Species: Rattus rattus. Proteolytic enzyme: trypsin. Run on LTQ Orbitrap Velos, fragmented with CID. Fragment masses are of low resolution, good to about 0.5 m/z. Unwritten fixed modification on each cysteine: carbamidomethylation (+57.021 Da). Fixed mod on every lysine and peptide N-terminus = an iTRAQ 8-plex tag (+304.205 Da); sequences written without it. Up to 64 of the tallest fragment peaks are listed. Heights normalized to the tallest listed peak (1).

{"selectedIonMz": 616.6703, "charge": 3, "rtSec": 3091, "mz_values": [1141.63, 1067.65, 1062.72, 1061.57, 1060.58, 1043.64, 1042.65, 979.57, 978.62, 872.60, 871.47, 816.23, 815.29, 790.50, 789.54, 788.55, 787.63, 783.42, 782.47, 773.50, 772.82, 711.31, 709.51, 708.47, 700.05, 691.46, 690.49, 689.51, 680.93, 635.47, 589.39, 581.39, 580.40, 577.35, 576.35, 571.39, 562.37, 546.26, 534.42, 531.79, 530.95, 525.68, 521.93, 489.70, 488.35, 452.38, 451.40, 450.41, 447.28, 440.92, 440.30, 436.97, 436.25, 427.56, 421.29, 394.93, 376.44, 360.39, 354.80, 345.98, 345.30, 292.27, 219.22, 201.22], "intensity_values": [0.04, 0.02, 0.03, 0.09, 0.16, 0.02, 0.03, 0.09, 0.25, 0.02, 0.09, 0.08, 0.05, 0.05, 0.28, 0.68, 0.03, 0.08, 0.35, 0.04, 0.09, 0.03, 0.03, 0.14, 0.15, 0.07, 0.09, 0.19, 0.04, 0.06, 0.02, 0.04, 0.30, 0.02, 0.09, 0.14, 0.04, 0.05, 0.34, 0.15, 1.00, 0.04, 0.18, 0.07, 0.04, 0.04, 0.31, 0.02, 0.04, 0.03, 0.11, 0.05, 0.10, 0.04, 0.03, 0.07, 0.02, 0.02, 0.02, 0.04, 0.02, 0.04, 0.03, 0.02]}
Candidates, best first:
1. AAEIVPSDM(ox)YK (confidence 0.98)
Modifications: oxidation on M9 | Molecular formula: C68[13C]14H134N18[15N]2O25S | Calculated mass: 1846.9960 Da | Precursor mass error: -3.8 ppm | Explained intensity: 54% | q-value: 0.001
Annotation: 376.44 = b1, 394.93 = b5 2+, 447.28 = b2, 451.40 = y1, 452.38 = y1 iso1, 521.93 = y6-H2O 2+, 530.95 = y6 2+, 571.39 = y7-H2O 2+, 576.35 = b3, 577.35 = b3 iso1, 580.40 = y7 2+, 689.51 = b4, 690.49 = b4 iso1, 788.55 = b5, 789.54 = b5 iso1, 1060.58 = y6, 1061.57 = y6 iso1, 1141.63 = y7-H2O